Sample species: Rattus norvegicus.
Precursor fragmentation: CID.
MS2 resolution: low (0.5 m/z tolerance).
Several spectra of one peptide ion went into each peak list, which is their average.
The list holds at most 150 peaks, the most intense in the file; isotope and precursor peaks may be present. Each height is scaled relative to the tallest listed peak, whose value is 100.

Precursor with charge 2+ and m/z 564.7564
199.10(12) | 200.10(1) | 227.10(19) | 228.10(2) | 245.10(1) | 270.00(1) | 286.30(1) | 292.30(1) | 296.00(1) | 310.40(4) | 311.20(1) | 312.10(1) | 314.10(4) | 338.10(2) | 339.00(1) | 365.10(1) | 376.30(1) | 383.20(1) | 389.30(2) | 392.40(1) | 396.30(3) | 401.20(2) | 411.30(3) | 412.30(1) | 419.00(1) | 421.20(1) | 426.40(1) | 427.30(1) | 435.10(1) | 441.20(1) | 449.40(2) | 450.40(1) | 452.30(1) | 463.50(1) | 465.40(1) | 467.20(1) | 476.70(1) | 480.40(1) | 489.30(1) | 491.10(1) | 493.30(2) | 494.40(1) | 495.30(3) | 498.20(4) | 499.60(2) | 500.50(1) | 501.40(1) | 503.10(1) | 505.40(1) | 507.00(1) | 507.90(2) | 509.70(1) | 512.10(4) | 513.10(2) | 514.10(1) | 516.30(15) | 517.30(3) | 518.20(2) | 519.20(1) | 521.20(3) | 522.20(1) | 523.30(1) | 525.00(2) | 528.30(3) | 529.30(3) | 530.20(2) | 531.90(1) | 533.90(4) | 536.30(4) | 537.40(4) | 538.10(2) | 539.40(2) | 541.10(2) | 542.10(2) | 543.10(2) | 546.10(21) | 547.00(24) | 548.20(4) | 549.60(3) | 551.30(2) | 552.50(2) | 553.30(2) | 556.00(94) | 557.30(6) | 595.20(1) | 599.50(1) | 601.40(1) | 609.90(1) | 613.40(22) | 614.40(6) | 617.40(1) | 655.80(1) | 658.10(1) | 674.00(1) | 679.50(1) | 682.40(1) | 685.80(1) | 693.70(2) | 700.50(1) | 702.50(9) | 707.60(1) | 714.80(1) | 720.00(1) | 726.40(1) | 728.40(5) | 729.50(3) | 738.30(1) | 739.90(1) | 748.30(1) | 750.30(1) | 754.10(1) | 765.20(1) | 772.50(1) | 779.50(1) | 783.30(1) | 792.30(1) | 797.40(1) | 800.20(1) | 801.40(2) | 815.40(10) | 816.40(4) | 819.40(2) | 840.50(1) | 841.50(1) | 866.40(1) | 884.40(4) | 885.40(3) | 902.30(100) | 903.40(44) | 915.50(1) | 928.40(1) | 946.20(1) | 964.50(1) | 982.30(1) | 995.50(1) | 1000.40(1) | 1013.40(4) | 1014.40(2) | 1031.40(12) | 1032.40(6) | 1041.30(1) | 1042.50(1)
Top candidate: PESSDTTTYK (secure, 99%)
Modifications: none
Molecular formula: C47H73N11O21
Matched intensity: 64%
Protein's organism: Rattus norvegicus
Assignments: y3 = 411.30; y4 = 512.10; y5 = 613.40; y6 = 728.40; y7 = 815.40; y8 = 902.30; y9 = 1031.40; b2 = 227.10; b3 = 314.10; b4 = 401.20; b5 = 516.30; y4-NH3 = 495.30; y8-H2O = 884.40; y9-H2O = 1013.40; b5-H2O = 498.20; a2 = 199.10; precursor-H2O(2+) = 556.00; y3 isotope = 412.30; b5 isotope = 517.30; y5 isotope = 614.40; y6 isotope = 729.50; y7 isotope = 816.40; y8 isotope = 903.40; y9 isotope = 1032.40